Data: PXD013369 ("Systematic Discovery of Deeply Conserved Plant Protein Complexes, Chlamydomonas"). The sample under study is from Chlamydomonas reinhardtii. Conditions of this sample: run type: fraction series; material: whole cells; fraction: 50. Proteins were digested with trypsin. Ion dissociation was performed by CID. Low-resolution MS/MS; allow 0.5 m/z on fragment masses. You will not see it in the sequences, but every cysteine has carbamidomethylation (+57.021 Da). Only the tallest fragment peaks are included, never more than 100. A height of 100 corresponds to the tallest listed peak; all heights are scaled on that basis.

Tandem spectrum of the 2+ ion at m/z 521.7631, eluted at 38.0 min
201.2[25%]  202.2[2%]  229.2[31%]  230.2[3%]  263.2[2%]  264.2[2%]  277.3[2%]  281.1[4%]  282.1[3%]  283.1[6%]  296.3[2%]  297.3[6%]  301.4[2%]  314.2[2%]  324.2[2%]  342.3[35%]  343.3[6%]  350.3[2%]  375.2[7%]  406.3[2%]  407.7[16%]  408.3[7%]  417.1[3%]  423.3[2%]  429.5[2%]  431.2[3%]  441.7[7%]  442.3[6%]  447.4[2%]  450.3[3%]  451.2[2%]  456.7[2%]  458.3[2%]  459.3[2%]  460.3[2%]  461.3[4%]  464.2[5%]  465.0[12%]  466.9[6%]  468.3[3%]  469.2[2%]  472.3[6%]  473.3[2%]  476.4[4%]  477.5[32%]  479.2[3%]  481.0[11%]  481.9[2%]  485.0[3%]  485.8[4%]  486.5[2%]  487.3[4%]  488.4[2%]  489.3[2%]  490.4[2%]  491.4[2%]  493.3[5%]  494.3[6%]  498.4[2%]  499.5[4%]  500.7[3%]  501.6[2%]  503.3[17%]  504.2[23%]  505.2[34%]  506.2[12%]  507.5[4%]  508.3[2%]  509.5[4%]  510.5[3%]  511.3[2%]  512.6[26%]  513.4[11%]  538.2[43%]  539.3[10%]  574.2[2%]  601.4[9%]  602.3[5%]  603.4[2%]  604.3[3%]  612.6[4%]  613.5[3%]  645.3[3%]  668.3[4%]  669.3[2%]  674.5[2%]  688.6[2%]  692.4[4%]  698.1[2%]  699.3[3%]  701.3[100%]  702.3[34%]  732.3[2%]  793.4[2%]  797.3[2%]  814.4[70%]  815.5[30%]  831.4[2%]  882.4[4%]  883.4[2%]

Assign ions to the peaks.
y4 375.2; y5 +Y 538.2; y6 +Y 701.3; y7 +L 814.4; y7^2 407.7; b2 +DL 229.2; b3 +L 342.3; b4 +Y 505.2; b5 +Y 668.3; y7-NH3 797.3; b3-H2O 324.2; b4-H2O 487.3; a2 201.2; prec-H2O^2 512.6; b4+i 506.2; y5+i 539.3; b5+i 669.3; y6+i 702.3; y7+i 815.5

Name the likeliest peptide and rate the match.
DLLYYNGGK
Chance of being right: 0.98

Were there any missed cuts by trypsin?
Zero missed sites.

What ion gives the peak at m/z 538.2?
The peak at m/z 538.2 is assigned to y5, which represents the last 5 residues (YNGGK), charge 1+.